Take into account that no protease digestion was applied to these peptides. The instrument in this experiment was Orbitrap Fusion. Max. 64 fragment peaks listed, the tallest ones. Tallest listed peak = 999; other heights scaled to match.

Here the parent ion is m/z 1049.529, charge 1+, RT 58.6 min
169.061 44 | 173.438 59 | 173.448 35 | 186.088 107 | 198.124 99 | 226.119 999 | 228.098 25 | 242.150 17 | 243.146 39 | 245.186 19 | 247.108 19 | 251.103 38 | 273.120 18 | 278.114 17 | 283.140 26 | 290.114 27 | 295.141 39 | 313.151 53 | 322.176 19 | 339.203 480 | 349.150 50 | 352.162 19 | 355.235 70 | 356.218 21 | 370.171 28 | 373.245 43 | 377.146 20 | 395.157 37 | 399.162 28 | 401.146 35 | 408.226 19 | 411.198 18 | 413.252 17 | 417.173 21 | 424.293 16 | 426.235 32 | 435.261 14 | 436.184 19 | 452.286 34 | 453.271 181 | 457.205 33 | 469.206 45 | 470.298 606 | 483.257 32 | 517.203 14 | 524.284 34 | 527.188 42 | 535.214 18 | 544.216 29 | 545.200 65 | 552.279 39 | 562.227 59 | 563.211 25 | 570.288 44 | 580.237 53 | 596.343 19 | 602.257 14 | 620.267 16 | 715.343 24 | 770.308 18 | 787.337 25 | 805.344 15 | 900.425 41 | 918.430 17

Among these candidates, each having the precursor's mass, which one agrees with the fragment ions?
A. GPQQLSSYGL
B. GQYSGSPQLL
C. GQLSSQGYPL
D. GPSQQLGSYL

B, GQYSGSPQLL. b and y ions with a match: 4 for A, 9 for B, 2 for C and 2 for D.

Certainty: 99%
Interpreted peaks:
245.186,y2
373.245,y3
470.298,y4
186.088,b2
349.150,b3
436.184,b4
580.237,b6
805.344,b8
918.430,b9
355.235,y3-H2O
452.286,y4-H2O
596.343,y6-H2O
562.227,b6-H2O
563.211,b6-NH3
787.337,b8-H2O
900.425,b9-H2O
295.141,SPQ-H2O internal
313.151,SPQ internal
339.203,PQL internal
370.171,GSPQ internal
395.157,YSGS internal
426.235,SPQL internal